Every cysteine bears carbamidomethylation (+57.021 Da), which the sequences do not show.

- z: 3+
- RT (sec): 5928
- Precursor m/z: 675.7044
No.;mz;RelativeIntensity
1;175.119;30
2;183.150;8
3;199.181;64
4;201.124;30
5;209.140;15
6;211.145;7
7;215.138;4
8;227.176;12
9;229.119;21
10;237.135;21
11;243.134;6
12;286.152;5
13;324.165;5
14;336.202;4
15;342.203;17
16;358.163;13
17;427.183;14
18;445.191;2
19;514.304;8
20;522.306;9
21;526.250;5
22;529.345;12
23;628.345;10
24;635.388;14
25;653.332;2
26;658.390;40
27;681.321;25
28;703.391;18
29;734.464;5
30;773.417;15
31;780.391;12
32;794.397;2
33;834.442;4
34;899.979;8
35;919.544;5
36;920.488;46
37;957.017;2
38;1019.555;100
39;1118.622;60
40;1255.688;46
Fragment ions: y1 +R 175.119, y4 +LIQ 529.345, y5 +E 658.390, y6 +D 773.417, y7 +F 920.488, y8 +V 1019.555, y9 +V 1118.622, y10 +H 1255.688, y10²⁺ 628.345, y15²⁺ 899.979, b2 +IL 227.176, b3 +D 342.203, y2-NH3 286.152, a2 199.181, internal LD-CO 201.124, internal VH-CO 209.140, internal LE-CO 215.138, internal LD 229.119, internal VH 237.135, internal LE 243.134, internal SVH 324.165, internal VHV 336.202, internal DLE 358.163, internal DLES 445.191
Ranked matches:
#1 ILDLESVHVVFDELIQR (very high, 99%)
PTMs: none | Explained intensity: 81% | Bond coverage: 10 of 16 | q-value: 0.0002 | Order not shown by the fragments: L4-V7, L14-Q16

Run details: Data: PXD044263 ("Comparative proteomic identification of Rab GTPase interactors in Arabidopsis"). Species: Arabidopsis thaliana. Recorded for this sample: strain: Col-0; material: roots; treatment: naphthyl acetic acid; dose: 5 µM; time: 3 days after treatment (17 days growth); medium: 0.3x Murashige and Skoog, 1% sucrose, liquid; extract: anti-GFP co-immunoprecipitation of crosslinked microsomes. Protein digestion was performed with trypsin. For these measurements the instrument was Q Exactive.